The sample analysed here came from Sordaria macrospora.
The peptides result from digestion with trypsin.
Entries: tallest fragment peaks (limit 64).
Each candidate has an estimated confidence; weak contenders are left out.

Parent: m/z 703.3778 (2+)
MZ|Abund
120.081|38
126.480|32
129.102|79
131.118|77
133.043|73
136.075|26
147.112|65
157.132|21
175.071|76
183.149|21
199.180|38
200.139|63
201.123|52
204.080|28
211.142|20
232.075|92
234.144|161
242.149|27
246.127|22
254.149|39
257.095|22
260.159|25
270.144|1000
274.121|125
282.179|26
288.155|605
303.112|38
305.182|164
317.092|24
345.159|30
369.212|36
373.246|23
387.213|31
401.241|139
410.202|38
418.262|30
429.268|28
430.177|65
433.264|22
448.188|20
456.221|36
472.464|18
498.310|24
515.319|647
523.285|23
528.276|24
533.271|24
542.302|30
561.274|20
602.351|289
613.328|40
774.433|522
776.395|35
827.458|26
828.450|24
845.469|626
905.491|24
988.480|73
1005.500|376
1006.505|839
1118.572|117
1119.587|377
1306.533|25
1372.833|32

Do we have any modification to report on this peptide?
Yes. Modification(s): carbamidomethylation on C5.

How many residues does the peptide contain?
Length: 14 residues.

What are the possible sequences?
{"SSILC[Carbamidomethyl]AATSPLASK": "90%"}

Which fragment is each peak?
147.112 = y1 | 234.144 = y2 | 305.182 = y3 | 418.262 = y4 | 515.319 = y5 | 602.351 = y6 | 774.433 = y8 | 845.469 = y9 | 1005.500 = y10 | 1118.572 = y11 | 175.071 = b2 | 288.155 = b3 | 401.241 = b4 | 561.274 = b5 | 988.480 = b10 | 129.102 = y1-H2O | 827.458 = y9-H2O | 828.450 = y9-NH3 | 270.144 = b3-H2O | 260.159 = a3 | 373.246 = a4 | 533.271 = a5 | 183.149 = int. PL-CO | 201.123 = int. SI | 204.080 = int. C[Carbamidomethyl]A-CO | 211.142 = int. PL | 232.075 = int. C[Carbamidomethyl]A | 246.127 = int. LC[Carbamidomethyl]-CO | 274.121 = int. LC[Carbamidomethyl] | 282.179 = int. PLA | 303.112 = int. C[Carbamidomethyl]AA | 345.159 = int. LC[Carbamidomethyl]A | 369.212 = int. SPLA | 133.043 = immonium C(cam)

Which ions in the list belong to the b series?
b2, b3, b4, b5 and b10.